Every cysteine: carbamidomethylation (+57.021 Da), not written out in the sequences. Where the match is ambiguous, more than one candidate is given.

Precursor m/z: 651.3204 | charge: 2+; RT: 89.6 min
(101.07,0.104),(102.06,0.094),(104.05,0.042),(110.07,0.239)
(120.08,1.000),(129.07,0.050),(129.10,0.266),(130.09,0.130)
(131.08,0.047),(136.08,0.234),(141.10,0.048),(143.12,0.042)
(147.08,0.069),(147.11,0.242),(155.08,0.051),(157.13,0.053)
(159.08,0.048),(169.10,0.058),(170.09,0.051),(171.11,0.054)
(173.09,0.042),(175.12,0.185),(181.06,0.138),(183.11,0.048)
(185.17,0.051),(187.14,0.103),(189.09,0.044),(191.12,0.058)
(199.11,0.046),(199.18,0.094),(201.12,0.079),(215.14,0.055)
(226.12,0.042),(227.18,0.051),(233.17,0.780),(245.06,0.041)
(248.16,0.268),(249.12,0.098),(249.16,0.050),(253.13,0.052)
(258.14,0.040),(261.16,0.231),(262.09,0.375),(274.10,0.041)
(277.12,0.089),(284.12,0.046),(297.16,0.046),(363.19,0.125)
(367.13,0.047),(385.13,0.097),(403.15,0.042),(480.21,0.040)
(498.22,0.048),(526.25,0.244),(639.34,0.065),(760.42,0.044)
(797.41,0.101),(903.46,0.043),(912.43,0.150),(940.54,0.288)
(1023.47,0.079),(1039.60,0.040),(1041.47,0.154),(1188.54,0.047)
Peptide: LFEDGTIYDTK, 0.99
Modified residues: none
Formula: C59H88N12O21
Calculated mass: 1300.6187 Da
Cleavages seen: 9 of 10
Protein: TransThyretin-Related family domain (ttr-24, Q9XXR4)
Position in protein: 48-58
Protein's organism: Caenorhabditis elegans
What each peak is:
mz,ion
102.06,imm. E
120.08,imm. F
129.10,y1-H2O
130.09,y1-NH3
131.08,int GT-CO
136.08,imm. Y
147.11,y1
159.08,int GT
187.14,int TI-CO
215.14,int TI
233.17,a2
248.16,y2
249.12,int FE-CO
261.16,b2
274.10,int DGT
277.12,int FE
363.19,y3
403.15,int EDGT
526.25,y4
639.34,y5
797.41,y7
912.43,y8
1023.47,y9-H2O
1041.47,y9
1188.54,y10

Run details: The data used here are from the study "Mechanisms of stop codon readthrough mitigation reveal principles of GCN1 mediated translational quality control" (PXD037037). The study covers Caenorhabditis elegans and Homo sapiens. Proteins were subjected to digestion with trypsin. Fragment spectra were generated by HCD and measured on Q Exactive HF.